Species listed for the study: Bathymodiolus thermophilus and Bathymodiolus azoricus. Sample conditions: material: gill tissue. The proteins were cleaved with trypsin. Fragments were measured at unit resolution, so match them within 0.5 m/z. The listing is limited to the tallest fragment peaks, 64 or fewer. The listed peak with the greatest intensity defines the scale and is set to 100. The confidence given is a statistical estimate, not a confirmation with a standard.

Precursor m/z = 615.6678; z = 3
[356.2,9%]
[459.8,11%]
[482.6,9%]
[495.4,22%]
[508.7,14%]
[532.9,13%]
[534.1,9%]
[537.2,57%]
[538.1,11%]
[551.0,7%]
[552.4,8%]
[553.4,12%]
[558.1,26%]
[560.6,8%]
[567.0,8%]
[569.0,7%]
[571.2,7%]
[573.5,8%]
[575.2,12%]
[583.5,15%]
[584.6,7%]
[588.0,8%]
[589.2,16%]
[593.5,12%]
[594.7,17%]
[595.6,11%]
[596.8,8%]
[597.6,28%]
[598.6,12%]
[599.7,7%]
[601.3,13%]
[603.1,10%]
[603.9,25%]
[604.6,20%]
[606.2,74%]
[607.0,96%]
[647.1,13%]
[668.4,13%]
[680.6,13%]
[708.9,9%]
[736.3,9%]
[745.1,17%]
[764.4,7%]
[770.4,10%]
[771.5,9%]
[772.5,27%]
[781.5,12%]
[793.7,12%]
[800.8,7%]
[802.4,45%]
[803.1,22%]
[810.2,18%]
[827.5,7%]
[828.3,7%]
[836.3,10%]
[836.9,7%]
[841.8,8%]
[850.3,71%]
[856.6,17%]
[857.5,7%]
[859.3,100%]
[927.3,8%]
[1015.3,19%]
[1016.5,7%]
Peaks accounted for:
mz,ion
553.4,y5
668.4,y6 +D
781.5,y7 +L
459.8,y8^2 +H
495.4,y9^2 +A
680.6,y13^2
745.1,y14^2 +E
802.4,y15^2 +D
859.3,y16^2 +L
856.6,b8
532.9,b10^2 +AH
647.1,b12^2 +LD
850.3,b16^2
764.4,y7-17
857.5,b8 isotope
Top hit: KLDEAVAEAHLDHLGVK, 99%
Order not shown by the fragments: A5-E8, H13-V16